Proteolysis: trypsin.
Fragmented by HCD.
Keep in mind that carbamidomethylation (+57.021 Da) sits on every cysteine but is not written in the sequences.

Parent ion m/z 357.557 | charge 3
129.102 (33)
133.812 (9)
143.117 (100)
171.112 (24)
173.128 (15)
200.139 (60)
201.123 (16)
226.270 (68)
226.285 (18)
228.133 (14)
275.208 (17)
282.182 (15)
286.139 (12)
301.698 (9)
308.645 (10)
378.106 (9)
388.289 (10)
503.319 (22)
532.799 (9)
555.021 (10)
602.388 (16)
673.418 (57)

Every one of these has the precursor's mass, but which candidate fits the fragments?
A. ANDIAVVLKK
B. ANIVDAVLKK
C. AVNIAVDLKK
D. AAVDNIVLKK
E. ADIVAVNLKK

Candidate C, AVNIAVDLKK. Matched b and y ions stand at 2 for A, 3 for B, 7 for C, 2 for D and 2 for E.

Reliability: 0.99
Labelled peaks:
129.102 → y1-H2O+
143.117 → a2+
171.112 → b2+
200.139 → internal-NI-CO
228.133 → internal-NI
275.208 → y2+
286.139 → internal-AVD
301.698 → y5++
388.289 → y3+
503.319 → y4+
602.388 → y5+
673.418 → y6+